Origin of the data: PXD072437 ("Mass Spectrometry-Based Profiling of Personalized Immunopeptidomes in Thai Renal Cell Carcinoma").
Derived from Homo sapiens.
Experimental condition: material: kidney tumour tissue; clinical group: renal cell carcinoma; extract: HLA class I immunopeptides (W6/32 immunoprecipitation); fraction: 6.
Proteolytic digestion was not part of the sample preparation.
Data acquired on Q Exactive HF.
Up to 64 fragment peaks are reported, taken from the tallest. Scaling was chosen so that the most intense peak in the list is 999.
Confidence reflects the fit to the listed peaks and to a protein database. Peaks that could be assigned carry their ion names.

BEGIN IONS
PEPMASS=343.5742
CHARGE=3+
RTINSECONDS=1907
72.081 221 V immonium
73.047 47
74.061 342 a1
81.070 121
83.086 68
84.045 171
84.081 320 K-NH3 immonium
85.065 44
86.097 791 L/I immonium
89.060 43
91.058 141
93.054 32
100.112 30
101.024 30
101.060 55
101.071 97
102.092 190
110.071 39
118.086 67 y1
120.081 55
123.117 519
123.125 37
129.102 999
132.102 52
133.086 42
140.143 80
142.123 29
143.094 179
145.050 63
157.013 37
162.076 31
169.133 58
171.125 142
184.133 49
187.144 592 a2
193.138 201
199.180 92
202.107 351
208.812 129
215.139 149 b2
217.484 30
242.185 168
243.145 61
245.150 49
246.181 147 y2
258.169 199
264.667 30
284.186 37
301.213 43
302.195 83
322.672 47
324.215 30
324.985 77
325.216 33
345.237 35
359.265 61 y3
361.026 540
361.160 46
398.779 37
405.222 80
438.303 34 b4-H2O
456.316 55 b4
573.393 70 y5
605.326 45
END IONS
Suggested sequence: TLLKTIIKV
Probability correct: 95%
PTMs: none | Chemical formula: C49H93N11O12 | Theoretical neutral mass: 1027.7005 Da | Precursor error: +0.2 ppm | Matched intensity: 32% | Backbone bonds with an ion: 5 of 8 | Protein's organism: Homo sapiens